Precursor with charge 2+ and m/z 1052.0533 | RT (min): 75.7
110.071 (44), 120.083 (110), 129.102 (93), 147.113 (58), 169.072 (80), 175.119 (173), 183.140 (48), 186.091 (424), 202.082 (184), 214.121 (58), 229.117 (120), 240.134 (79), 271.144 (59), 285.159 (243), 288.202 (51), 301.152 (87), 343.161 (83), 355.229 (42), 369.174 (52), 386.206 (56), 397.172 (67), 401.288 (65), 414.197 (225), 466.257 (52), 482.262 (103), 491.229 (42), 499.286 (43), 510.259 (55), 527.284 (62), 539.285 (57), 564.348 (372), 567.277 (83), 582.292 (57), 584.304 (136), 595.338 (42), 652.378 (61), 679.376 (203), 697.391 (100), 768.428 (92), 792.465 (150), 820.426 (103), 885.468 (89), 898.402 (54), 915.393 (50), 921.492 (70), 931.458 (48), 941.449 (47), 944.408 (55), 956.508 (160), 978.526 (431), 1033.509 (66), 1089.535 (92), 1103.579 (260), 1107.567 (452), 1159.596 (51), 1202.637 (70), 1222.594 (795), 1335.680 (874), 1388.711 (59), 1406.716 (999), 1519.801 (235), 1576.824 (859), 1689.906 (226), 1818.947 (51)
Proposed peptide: ANVELGLALDQ[Deamidated]GEIDYLIR
Probability correct: 0.99
Competing matches: none
Theoretical neutral mass: 2102.0896 Da; Precursor mass error: +1.2 ppm; Share of listed intensity explained: 76%; Bonds covered: 17 of 18; Neutral mass: 2102.092 Da
Peak labels: 1406.72 is y12, 1335.68 is y11, 1576.82 is y14, 1222.59 is y10, 1107.57 is y9, 978.53 is y8, 186.09 is b2, 564.35 is y4, 285.16 is b3, 1519.80 is y13, 1689.91 is y15, 414.20 is b4, 679.38 is y5, 175.12 is y1, 792.47 is y6, 584.30 is b6, 229.12 is VE internal, 697.39 is b7, 768.43 is b8, 567.28 is b6-NH3, 343.16 is NVE internal, 921.49 is y7, 397.17 is b4-NH3, 401.29 is y3, 527.28 is b5, 1388.71 is y12-H2O, 214.12 is NV internal, 386.21 is a4, 510.26 is b5-NH3, 1818.95 is y16, 288.20 is y2, 499.29 is a5

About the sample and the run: The digestion used trypsin.